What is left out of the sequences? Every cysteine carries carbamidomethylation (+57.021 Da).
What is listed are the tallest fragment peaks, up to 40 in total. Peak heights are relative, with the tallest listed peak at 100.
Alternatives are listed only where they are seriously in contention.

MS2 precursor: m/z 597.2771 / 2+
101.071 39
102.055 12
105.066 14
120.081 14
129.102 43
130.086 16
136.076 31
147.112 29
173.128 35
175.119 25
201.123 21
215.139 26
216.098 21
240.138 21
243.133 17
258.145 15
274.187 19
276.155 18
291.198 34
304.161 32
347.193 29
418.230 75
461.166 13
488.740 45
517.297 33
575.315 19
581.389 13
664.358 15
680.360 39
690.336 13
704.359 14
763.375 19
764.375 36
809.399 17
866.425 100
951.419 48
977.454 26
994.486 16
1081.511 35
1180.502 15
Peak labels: y1 +R at 175.119 | y2 +E at 304.161 | y5 +ASL at 575.315 | y6 +E at 704.359 | y8 +SC at 951.419 | b2 +IE at 243.133 | a2 at 215.139 | Imm-E at 102.055
Proposed peptide: IESCEASLER
Estimated probability: 99%
Elemental formula: C47H80N14O20S; Calculated monoisotopic mass: 1192.5394 Da; Order taken from the database: I1-E2, S3-C4, A6-L8

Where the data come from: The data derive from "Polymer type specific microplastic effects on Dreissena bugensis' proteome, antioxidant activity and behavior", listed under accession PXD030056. Species sampled: Dreissena rostriformis bugensis. Sample details: material: digestive gland. Proteolysis: trypsin. Acquisition was done on Q Exactive HF-X.